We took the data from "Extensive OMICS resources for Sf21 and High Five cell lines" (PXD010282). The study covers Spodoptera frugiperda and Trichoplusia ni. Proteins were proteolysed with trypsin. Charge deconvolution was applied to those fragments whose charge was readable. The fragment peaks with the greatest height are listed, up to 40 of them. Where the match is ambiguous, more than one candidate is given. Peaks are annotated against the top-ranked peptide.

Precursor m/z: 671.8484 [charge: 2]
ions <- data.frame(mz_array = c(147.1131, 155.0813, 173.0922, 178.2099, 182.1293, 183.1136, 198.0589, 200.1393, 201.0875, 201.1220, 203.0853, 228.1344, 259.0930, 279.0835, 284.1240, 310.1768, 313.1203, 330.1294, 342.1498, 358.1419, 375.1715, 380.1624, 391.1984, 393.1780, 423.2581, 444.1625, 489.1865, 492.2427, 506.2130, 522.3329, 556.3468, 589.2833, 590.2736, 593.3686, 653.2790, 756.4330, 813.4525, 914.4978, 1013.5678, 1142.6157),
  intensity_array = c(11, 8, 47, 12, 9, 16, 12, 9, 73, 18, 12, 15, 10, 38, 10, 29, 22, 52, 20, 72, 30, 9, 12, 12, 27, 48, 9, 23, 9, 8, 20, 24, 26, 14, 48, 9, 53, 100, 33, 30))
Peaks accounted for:
147.1131	y1+
310.1768	y2+
423.2581	y3+
522.3329	y4+
593.3686	y5+
756.4330	y6+
813.4525	y7+
914.4978	y8+
1013.5678	y9+
1142.6157	y10+
201.0875	b2+
330.1294	b3+
173.0922	a2+
183.1136	internal VT-H2O
201.1220	internal VT
259.0930	internal EE
391.1984	internal GYAV
393.1780	internal TGYA
Candidate: AEEVTGYAVIYK
Confidence: 0.99
Could also be: none in contention
Modifications: none
Chemical formula: C62H95N13O20
Calculated monoisotopic mass: 1341.6816 Da
Precursor mass error: +0.5 ppm
Share of listed intensity explained: 53%
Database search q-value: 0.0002
Protein match: Hemolin (LOC113504177, A0A7E5WPS0)
Location: 567-578
Organism: Trichoplusia ni
Order not shown by the fragments: A1-E2